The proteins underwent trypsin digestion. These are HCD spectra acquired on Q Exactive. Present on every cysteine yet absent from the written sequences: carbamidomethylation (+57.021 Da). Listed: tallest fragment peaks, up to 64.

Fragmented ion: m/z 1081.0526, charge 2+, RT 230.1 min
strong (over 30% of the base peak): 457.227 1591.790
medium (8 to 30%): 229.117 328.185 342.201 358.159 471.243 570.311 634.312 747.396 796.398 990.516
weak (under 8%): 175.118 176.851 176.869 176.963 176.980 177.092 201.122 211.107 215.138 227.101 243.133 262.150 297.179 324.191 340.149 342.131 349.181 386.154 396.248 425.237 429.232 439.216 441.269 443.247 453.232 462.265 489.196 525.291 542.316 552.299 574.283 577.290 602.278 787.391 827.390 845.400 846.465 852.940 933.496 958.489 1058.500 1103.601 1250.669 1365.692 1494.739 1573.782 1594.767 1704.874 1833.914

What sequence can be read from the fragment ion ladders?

Neutral mass 2160.091 Da (precursor m/z 1081.0526, 2+).

In the y series, reading runs from the C-terminus and begins at water plus a proton (19.018):
y1 175.118: +156.100 = R
y2 262.150: +87.032 = S
y3 349.181: +87.031 = S
y4 462.265: +113.084 = L/I
y5 577.290: +115.025 = D
y6 634.312: +57.022 = G
y7 747.396: +113.084 = L/I
y8 846.465: +99.069 = V
y9 933.496: +87.031 = S
y10 990.516: +57.020 = G
y11 1103.601: +113.085 = L/I
y12 1250.669: +147.068 = F
y13 1365.692: +115.023 = D
y14 1494.739: +129.047 = E
y15 1591.790: +97.051 = P
y16 1704.874: +113.084 = L/I
y17 1833.914: +129.040 = E
Interval from the last y ion to the full peptide (MH+): 327.18 = a gap that this step does not resolve

With a proton (1.007) as the starting point, the b ladder from the N-terminus reads:
b2 229.117: +228.110 = possibly D + L/I, or E + V, or M + P
b3 328.185: +99.068 = V
b4 457.227: +129.042 = E
b5 570.311: +113.084 = L/I
b7 796.398: +226.087 = possibly E + P
b9 1058.500: +262.102 = possibly D + F

What the steps support is <gap 228.110>VELPEDFLGSVLGDLSSR; they leave the rest open. Each L may be isoleucine.

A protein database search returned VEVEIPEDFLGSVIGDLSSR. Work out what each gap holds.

228.110 = VE (calculated 228.111)
Peptide mass: 2160.095 Da (calculated).

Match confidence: 0.99
Ions assigned:
  175.118 y1
  262.150 y2
  349.181 y3
  462.265 y4
  577.290 y5
  634.312 y6
  747.396 y7
  846.465 y8
  933.496 y9
  990.516 y10
  1103.601 y11
  552.299 y11++
  1250.669 y12
  1365.692 y13
  1494.739 y14
  1591.790 y15
  1704.874 y16
  852.940 y16++
  1833.914 y17
  229.117 b2
  328.185 b3
  457.227 b4
  570.311 b5
  796.398 b7
  1058.500 b9
  1573.782 y15-H2O
  787.391 y15-H2O++
  958.489 y18-NH3++
  211.107 b2-H2O
  439.216 b4-H2O
  201.122 a2
  429.232 a4
  542.316 a5
  215.138 internal EI-CO
  227.101 internal PE
  243.133 internal EI
  324.191 internal VEI-H2O
  340.149 internal EVE-H2O
  342.131 internal PED
  342.201 internal VEI
  358.159 internal EVE
  471.243 internal EVEI
  489.196 internal PEDF
  602.278 internal PEDFL